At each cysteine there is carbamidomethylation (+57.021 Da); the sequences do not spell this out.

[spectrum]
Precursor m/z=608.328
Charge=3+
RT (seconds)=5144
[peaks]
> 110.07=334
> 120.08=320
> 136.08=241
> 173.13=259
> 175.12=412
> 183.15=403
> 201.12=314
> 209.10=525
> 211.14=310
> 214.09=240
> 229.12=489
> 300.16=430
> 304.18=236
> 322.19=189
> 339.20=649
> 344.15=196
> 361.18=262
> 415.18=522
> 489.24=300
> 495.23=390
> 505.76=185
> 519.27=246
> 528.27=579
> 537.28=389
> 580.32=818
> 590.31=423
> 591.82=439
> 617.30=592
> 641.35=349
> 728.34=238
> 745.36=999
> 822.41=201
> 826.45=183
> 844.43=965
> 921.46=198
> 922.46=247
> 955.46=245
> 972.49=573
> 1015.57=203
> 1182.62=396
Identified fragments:
175.12: y1
361.18: y3
489.24: y4
617.30: y5
745.36: y6
844.43: y7
972.49: y8
1182.62: y10
591.82: y10^2
229.12: b2
528.27: b5
641.35: b6
728.34: y6-17
955.46: y8-17
201.12: a2
183.15: internal IP-28
211.14: internal IP
300.16: internal LDA
339.20: internal PLQ
344.15: internal DLD
415.18: internal DLDA
Rank 1: LDLDAIPLQVQQQADR
P(correct): 99%
PTMs: none
Elemental formula: C78H131N23O27
Bonds covered: 10 of 15
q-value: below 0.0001
Species: Toxoplasma gondii
Neutral mass: 1821.962 Da
Order taken from the database: L1-D2, L3-A5, P7-L8, A14-D15

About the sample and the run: Species of origin: Toxoplasma gondii ME49. The proteins were cleaved with trypsin. Acquisition instrument: Orbitrap Eclipse.